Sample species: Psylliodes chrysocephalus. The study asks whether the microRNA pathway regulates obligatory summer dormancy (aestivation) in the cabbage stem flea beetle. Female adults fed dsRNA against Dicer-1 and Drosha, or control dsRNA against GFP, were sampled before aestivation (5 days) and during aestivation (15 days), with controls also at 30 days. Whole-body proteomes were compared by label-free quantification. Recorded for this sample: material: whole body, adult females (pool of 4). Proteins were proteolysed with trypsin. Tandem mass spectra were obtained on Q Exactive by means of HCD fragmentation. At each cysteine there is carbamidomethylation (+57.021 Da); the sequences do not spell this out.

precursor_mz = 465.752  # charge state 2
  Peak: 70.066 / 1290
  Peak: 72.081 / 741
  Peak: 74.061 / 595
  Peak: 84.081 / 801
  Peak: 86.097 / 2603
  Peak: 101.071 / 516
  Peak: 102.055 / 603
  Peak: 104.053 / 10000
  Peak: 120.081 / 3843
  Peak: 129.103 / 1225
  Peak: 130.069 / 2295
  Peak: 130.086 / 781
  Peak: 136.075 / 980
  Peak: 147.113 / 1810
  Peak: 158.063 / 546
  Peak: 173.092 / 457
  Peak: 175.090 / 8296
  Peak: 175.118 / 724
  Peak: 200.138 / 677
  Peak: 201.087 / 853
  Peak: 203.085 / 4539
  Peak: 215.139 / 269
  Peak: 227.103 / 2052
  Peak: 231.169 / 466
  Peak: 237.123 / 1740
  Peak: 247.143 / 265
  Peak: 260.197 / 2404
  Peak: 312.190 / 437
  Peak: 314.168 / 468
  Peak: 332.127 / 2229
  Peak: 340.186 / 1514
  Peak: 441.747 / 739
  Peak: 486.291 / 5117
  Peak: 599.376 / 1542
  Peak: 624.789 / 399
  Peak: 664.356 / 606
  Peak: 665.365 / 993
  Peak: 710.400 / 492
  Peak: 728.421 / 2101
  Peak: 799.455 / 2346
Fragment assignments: 147.113 [y1]; 260.197 [y2]; 486.291 [y4]; 599.376 [y5]; 728.421 [y6]; 799.455 [y7]; 203.085 [b2]; 332.127 [b3]; 129.103 [y1-H2O]; 130.086 [y1-NH3]; 175.090 [a2]; 173.092 [int(AE-CO)]; 201.087 [int(AE)]; 227.103 [int(PE)]; 340.186 [int(ELP)]; 70.066 [P immonium]; 84.081 [K-NH3 immonium]; 86.097 [L/I immonium]; 102.055 [E immonium]; 104.053 [M immonium]
Ranked matches: {"MAELPEIK": "secure"}
Modified residues: none
Chemical formula: C41H71N9O13S
Intensity explained: 75%
Cleavages seen: 6 of 7
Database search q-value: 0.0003
Protein: Small ribosomal subunit protein uS7 domain-containing protein (PSYICH_LOCUS1263, A0A9P0CBT7)
Protein positions: 19-26
Species: Psylliodes chrysocephalus
Precursor neutral mass: 929.489 Da
Residues the ladder does not order: P5-E6